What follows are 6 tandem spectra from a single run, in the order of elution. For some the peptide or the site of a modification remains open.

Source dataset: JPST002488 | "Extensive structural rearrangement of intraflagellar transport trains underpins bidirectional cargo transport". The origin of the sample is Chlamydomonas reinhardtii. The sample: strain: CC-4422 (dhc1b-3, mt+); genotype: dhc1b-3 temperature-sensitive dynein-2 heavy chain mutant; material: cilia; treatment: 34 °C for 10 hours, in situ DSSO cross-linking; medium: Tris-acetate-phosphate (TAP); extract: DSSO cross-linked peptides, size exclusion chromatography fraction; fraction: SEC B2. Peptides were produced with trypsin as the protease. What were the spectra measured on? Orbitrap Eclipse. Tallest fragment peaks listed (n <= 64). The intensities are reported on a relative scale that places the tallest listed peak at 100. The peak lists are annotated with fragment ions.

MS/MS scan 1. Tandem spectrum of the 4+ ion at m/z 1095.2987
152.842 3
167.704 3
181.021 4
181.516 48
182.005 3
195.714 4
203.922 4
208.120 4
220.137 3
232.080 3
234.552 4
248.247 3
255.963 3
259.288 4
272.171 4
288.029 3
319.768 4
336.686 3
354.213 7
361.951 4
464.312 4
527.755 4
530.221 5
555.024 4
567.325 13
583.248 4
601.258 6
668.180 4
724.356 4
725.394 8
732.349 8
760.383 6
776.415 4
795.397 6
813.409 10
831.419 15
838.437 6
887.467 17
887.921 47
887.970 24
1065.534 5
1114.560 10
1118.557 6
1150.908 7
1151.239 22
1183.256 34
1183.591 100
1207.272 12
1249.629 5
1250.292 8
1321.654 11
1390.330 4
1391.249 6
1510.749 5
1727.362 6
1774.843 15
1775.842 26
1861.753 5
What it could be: unidentified
Measured neutral mass: 4377.166 Da

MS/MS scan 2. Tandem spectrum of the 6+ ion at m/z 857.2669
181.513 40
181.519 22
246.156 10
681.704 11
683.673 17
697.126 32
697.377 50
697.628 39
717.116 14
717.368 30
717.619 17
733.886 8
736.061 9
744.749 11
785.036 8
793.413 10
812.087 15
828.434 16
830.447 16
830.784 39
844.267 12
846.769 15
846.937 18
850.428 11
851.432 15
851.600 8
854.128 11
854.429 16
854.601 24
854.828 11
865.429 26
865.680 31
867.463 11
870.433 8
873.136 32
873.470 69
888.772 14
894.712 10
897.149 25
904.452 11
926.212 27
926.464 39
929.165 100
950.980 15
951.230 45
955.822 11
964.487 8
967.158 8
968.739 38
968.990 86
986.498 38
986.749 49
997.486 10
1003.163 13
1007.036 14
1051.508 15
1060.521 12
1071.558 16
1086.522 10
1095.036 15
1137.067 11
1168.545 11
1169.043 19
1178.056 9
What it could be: not identified
Measured neutral mass: 5137.558 Da

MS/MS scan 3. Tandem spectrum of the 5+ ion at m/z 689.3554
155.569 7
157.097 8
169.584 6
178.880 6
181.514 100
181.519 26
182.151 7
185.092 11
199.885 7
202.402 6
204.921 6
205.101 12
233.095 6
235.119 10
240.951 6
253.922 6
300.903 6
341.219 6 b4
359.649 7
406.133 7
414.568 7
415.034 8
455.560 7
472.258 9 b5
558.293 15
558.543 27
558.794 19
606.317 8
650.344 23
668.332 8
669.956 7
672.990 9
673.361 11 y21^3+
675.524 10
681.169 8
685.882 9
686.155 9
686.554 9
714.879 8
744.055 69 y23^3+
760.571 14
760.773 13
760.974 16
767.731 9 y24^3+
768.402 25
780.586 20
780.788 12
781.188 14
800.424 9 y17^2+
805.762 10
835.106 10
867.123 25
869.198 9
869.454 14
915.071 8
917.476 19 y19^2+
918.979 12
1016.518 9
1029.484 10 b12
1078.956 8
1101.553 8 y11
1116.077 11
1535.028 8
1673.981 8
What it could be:
  LGAVMGMGGAPSLAPDLAPHTAAAALAAPHHASPASR [0.90]
Chemical formula: C149H240N46O44S2; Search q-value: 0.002; Protein's organism: Chlamydomonas reinhardtii; Measured neutral mass: 3441.741 Da

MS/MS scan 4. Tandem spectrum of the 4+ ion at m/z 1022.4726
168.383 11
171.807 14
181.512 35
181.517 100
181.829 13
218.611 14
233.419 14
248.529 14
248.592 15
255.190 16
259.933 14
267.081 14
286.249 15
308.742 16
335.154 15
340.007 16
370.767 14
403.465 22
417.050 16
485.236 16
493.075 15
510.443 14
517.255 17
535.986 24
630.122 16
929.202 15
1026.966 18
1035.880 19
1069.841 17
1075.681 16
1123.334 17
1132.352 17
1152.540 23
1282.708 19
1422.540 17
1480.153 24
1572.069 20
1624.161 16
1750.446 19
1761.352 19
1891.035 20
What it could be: unidentified
Measured neutral mass: 4085.861 Da

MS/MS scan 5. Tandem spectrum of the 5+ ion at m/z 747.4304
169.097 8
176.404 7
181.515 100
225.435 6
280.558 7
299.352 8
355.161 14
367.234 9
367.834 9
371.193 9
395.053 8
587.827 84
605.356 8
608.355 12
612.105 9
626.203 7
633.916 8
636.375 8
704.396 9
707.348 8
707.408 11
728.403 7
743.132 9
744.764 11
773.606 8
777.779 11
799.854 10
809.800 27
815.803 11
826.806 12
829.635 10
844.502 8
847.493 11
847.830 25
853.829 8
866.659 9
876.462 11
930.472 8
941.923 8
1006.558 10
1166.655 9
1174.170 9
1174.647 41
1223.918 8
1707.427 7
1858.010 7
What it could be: not identified
Measured neutral mass: 3732.116 Da

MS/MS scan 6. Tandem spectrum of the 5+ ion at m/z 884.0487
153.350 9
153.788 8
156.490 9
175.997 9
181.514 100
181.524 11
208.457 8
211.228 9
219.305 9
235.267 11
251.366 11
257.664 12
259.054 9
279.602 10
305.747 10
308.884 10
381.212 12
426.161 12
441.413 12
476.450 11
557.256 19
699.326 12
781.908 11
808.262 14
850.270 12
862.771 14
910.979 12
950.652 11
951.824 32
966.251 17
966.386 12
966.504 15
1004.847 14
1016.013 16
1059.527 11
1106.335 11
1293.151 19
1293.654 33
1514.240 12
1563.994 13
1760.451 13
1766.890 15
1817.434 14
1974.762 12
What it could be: unassigned
Measured neutral mass: 4415.207 Da